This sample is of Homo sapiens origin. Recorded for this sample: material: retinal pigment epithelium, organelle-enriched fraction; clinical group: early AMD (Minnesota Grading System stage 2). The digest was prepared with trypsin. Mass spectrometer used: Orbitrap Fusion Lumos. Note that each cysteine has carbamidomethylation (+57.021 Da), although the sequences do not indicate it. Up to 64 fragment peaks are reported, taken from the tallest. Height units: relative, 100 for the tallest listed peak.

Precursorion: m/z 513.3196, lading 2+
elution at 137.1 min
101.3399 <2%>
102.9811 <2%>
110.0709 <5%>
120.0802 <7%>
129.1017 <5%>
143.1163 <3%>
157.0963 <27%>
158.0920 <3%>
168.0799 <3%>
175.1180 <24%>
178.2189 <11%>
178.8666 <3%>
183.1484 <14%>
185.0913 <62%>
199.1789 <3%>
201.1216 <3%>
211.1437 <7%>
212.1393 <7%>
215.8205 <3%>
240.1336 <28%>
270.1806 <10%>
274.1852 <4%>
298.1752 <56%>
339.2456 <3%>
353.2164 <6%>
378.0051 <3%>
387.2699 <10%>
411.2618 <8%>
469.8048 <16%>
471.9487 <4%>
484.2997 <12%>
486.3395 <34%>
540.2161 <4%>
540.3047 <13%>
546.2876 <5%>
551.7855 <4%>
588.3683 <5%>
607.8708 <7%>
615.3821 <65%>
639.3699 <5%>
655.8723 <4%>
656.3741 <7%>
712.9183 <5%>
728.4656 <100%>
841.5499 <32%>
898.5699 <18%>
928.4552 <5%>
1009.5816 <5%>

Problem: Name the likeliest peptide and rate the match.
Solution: SPLIVEIVR [0.90]; alternatively SPLIEVIVR [0.05]

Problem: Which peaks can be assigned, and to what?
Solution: 157.0963 a2; 158.0920 y1-NH3; 175.1180 y1; 183.1484 int(PL-CO); 185.0913 b2; 211.1437 int(PL); 270.1806 a3; 274.1852 y2; 298.1752 b3; 387.2699 y3; 411.2618 b4; 469.8048 y8++; 615.3821 y5; 639.3699 b6; 728.4656 y6; 841.5499 y7

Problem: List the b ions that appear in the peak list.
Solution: b2, b3, b4 and b6.